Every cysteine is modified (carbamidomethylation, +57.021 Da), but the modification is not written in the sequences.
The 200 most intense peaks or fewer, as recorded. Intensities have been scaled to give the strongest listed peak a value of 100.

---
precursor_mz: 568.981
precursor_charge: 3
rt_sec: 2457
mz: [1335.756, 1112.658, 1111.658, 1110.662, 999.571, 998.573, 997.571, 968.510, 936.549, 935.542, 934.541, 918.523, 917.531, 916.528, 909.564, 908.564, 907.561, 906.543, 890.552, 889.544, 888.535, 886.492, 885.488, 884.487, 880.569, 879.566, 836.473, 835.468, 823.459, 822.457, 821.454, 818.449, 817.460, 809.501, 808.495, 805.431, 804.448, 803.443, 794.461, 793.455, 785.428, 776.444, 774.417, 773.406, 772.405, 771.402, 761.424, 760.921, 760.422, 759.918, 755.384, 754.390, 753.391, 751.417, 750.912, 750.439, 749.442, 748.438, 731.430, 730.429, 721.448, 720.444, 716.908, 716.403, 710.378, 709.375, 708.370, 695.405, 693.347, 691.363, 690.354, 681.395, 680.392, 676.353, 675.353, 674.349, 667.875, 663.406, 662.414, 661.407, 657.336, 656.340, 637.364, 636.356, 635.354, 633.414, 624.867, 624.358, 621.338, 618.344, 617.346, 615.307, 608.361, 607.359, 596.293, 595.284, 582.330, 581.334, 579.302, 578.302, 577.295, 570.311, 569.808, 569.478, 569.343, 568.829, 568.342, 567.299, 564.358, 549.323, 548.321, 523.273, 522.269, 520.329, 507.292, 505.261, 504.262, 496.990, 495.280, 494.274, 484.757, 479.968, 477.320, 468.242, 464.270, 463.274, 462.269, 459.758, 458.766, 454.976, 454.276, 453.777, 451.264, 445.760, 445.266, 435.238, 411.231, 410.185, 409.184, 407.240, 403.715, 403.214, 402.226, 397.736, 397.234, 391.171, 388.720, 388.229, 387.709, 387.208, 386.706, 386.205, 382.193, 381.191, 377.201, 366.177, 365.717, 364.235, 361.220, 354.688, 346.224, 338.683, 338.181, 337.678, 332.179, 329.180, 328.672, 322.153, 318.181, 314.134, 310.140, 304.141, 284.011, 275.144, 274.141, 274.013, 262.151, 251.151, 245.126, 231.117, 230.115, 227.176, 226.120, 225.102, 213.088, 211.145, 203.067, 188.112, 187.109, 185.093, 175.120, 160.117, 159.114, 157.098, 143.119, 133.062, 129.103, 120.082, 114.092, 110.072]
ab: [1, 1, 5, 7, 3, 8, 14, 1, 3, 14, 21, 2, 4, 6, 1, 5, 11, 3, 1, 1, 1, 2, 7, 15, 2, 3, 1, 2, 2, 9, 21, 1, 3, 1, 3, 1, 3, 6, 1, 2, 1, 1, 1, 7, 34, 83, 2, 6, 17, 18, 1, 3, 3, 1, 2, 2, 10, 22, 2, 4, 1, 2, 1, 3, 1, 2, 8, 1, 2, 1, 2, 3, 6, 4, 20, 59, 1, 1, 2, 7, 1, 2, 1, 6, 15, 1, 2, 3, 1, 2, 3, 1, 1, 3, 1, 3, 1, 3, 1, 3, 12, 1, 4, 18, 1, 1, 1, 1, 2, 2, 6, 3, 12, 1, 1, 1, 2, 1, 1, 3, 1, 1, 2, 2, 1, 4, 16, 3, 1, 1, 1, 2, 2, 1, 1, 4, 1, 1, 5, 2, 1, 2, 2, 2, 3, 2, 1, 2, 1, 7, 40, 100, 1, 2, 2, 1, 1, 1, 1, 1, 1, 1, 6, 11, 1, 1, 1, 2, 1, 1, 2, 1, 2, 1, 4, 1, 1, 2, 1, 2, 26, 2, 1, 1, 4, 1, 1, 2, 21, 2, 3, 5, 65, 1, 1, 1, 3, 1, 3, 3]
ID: SVSPSHLLLPPDTVSR [near certain]
Monoisotopic mass: 1703.9206 Da
Cleavages seen: 14 of 15
Protein match: SAM pointed domain-containing Ets transcription factor (SPDEF, O95238)
Protein's organism: Homo sapiens
Measured neutral mass: 1703.921 Da
Order taken from the database: S1-V2
Annotation: 110.07: imm(H); 157.10: internal SP-CO; 159.11: a2; 160.12: a2 13C; 175.12: y1; 185.09: internal SP; 187.11: b2; 188.11: b2 13C; 211.15: internal LP; 213.09: internal PD; 227.18: internal LL; 245.13: y2-NH3; 251.15: internal HL; 262.15: y2; 274.14: b3; 275.14: b3 13C; 304.14: internal PSH-H2O; 310.14: internal PPD; 314.13: internal PDT; 322.15: internal PSH; 328.67: y6-H2O++; 337.68: y6++; 338.18: internal SHL; 354.69: b7++; 361.22: y3; 364.24: internal HLL; 377.20: y7-H2O++; 386.21: y7++; 386.71: y7++ 13C; 387.21: y7++ 13C2; 387.71: y7++ 13C3; 402.23: b8-H2O++; 409.18: internal SPSH; 410.19: internal SPSH 13C; 411.23: b8++; 435.24: internal PSHL; 458.77: b9-H2O++; 462.27: y4; 463.27: y4 13C; 477.32: internal HLLL; 507.29: b10-H2O++; 548.32: internal PSHLL; 549.32: internal PSHLL 13C; 577.30: y5; 578.30: y5 13C; 579.30: y5 13C2; 595.28: b6; 596.29: b6 13C; 624.36: y11++; 656.34: y6-H2O; 661.41: internal PSHLLL; 662.41: internal PSHLLL 13C; 667.88: y12++; 674.35: y6; 675.35: y6 13C; 676.35: y6 13C2; 690.35: b7-H2O; 691.36: b7-H2O 13C; 708.37: b7; 709.38: b7 13C; 710.38: b7 13C2; 716.40: y13++; 716.91: y13++ 13C; 750.91: y14-H2O++; 751.42: y14-H2O++ 13C; 753.39: y7-H2O; 759.92: y14++; 760.42: y14++ 13C; 760.92: y14++ 13C2; 761.42: y14++ 13C3; 771.40: y7; 772.41: y7 13C; 773.41: y7 13C2; 793.46: a8; 794.46: a8 13C; 803.44: b8-H2O; 804.45: b8-H2O 13C; 821.45: b8; 822.46: b8 13C; 823.46: b8 13C2; 884.49: y8; 885.49: y8 13C; 886.49: y8 13C2; 906.54: a9; 916.53: b9-H2O; 917.53: b9-H2O 13C; 934.54: b9; 935.54: b9 13C; 936.55: b9 13C2; 997.57: y9; 998.57: y9 13C; 999.57: y9 13C2; 1110.66: y10; 1111.66: y10 13C; 1112.66: y10 13C2

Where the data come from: The material is from Homo sapiens. MS2 fragmentation method: HCD.